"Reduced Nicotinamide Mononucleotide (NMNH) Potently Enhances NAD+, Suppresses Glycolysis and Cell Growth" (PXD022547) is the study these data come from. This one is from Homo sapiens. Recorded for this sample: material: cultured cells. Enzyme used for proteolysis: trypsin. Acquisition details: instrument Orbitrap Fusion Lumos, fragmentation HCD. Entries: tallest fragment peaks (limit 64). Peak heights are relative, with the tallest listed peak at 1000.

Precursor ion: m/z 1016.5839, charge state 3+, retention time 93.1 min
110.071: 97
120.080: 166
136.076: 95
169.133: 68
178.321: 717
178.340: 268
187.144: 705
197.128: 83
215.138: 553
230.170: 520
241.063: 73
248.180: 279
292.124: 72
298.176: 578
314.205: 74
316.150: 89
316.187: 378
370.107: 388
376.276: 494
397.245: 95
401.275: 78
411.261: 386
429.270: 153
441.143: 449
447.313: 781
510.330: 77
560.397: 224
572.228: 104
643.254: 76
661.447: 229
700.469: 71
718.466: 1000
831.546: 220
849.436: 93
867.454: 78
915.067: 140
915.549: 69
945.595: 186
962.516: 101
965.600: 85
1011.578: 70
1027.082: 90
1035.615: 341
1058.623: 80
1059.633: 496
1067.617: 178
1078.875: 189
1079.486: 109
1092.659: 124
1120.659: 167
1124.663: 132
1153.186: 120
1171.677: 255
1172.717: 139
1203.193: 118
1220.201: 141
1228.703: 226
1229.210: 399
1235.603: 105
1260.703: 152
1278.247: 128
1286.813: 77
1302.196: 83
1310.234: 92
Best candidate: TLTIVDTGIGM[Oxidation]TK[TMT6plex]ADLINNLGTIAK[TMT6plex] (confidence 50%); alternatively TLTLVDTGIGM[Oxidation]TK[TMT6plex]ADLINNLGTIAK[TMT6plex] (confidence 50%)
The I/L forms fit the peaks equally well.
Precursor neutral mass: 3046.730 Da
Marked peaks (best match):
- 376.276: y1+
- 447.313: y2+
- 560.397: y3+
- 661.447: y4+
- 718.466: y5+
- 831.546: y6+
- 945.595: y7+
- 1059.633: y8+
- 1172.717: y9+
- 915.067: y13++
- 965.600: y14++
- 1067.617: y16++
- 1203.193: y19++
- 1260.703: y20++
- 1310.234: y21++
- 215.138: b2+
- 316.187: b3+
- 429.270: b4+
- 1035.615: y16-CH4SO++
- 1058.623: y16-H2O++
- 1228.703: y20-CH4SO++
- 1278.247: y21-CH4SO++
- 197.128: b2-H2O+
- 298.176: b3-H2O+
- 411.261: b4-H2O+
- 510.330: b5-H2O+
- 187.144: a2+
- 401.275: a4+
- 314.205: internal TIV
- 316.150: internal VDT
- 230.170: intact tag
- 1229.210: y20-CH4SO++ isotope